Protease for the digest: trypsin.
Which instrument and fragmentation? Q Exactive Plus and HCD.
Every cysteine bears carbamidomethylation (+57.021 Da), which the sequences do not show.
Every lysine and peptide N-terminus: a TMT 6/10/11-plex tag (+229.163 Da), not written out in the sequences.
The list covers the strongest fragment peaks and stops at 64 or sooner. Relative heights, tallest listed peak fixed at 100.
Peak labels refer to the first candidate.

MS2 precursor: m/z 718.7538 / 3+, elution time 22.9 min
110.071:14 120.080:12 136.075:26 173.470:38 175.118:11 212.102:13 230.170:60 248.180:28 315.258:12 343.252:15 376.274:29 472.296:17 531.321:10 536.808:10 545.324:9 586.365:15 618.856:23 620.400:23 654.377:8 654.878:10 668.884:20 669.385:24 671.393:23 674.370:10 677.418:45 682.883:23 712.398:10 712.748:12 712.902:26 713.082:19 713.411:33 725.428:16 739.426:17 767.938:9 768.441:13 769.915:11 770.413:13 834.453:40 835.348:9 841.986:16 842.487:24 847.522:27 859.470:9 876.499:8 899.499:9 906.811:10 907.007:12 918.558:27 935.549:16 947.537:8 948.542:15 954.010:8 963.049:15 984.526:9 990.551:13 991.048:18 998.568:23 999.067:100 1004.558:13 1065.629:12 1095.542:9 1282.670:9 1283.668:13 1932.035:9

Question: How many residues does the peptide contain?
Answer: The peptide is 15 residues long.

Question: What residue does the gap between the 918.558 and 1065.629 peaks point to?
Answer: The separation is 147.071, consistent with phenylalanine (F) at residue mass 147.068.

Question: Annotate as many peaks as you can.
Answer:
H immonium: 110.07
F immonium: 120.08
whole tag: 230.17
a1: 315.26
b1: 343.25
y1: 376.27
b2: 472.30
b7-NH3(2+): 536.81
b7(2+): 545.32
b8(2+): 618.86
y3: 620.40
b9(2+): 654.38
b9(2+) M+1: 654.88
b10-NH3(2+): 674.37
y4: 677.42
b10(2+): 682.88
p-H2O(3+): 712.75
p-NH3(3+): 713.08
p-NH3(3+) M+1: 713.41
b11(2+): 739.43
b12(2+): 767.94
b12(2+) M+1: 768.44
y13(2+): 841.99
y13(2+) M+1: 842.49
y6: 847.52
y7: 918.56
b6-NH3: 935.55
y8: 1065.63

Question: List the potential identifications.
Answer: LEVRPQHFAGLGPFK
Match confidence: confident, 99%